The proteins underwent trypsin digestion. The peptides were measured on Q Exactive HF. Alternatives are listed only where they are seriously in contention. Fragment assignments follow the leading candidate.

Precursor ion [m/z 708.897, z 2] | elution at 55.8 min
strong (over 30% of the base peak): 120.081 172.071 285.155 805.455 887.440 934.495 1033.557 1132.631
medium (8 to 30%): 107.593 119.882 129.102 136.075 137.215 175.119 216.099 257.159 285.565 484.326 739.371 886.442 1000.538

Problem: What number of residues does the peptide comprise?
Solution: Length: 13 residues.

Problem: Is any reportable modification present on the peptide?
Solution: No, none.

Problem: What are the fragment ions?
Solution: 175.119 = y1+ | 484.326 = y4+ | 805.455 = y7+ | 934.495 = y8+ | 1033.557 = y9+ | 1132.631 = y10+ | 172.071 = b2+ | 285.155 = b3+ | 257.159 = a3+ | 136.075 = imm(Y)

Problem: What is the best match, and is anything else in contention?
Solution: NGIVVESYAPIVR
Match confidence: confident, 99%

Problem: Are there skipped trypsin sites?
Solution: No missed sites.